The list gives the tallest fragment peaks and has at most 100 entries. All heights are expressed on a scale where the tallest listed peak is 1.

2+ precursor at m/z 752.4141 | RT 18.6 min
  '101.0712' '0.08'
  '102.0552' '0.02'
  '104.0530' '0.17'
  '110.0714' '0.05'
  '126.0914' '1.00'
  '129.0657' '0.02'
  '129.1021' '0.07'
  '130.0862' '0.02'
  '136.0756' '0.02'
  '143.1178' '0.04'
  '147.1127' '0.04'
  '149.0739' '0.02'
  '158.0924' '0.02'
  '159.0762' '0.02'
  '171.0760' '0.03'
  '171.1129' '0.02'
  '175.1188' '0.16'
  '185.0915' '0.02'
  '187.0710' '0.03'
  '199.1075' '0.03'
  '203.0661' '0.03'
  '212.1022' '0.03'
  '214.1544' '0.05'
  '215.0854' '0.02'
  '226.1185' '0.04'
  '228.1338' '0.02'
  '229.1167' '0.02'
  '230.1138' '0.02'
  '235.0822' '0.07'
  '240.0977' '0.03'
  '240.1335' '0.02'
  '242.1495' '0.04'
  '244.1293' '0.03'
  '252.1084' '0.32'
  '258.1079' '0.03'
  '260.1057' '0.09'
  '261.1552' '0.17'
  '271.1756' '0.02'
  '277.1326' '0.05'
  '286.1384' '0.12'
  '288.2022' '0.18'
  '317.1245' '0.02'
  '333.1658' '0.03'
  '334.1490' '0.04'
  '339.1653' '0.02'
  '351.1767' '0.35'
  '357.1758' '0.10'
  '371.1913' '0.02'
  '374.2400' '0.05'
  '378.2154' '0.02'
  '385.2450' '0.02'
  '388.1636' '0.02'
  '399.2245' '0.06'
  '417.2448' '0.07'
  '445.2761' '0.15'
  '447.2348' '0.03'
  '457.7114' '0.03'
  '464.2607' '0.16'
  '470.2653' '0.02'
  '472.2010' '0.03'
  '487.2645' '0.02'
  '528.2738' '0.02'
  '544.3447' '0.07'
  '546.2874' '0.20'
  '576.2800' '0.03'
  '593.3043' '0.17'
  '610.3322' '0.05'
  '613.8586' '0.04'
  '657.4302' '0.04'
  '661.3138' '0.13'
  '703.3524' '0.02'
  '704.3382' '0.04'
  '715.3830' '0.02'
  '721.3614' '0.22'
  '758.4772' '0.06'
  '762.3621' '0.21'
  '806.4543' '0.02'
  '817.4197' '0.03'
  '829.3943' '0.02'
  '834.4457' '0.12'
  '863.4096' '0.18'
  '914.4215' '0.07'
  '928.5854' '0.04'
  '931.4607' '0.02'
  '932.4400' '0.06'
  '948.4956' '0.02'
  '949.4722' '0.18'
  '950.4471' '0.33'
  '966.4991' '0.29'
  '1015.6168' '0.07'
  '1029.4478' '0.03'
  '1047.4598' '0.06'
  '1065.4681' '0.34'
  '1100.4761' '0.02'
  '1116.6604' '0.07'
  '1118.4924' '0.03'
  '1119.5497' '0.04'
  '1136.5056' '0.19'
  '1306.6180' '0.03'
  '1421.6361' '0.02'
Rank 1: AGMQTSK[+42.0106]TIVAINK
Probability: 99%
Mods: acetylation on K7 | Elemental formula: C64H114N18O21S | Mass error: +0.7 ppm | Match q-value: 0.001 | Order not shown by the fragments: A1-G2
Peak assignments: 101.0712 (a2), 104.0530 (imm(M)), 126.0914 (imm(K(ac)-NH3)), 129.0657 (b2), 129.1021 (y1-H2O), 130.0862 (y1-NH3), 143.1178 (imm(K(ac))), 147.1127 (y1), 244.1293 (y2-NH3), 260.1057 (b3), 261.1552 (y2), 374.2400 (y3), 388.1636 (b4), 445.2761 (y4), 544.3447 (y5), 613.8586 (y11-H2O++), 657.4302 (y6), 758.4772 (y7), 829.3943 (b8-H2O), 928.5854 (y8), 1015.6168 (y9), 1116.6604 (y10)

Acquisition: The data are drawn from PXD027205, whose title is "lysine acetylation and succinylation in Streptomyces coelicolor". Organism(s): Streptomyces coelicolor. Sample conditions: strain: M145; material: mycelium cells; medium: TSB with 50 mM glucose; time: log phase, 2 days. The peptides come from proteins digested with trypsin. MS instrument: Q Exactive HF-X | fragmentation: HCD.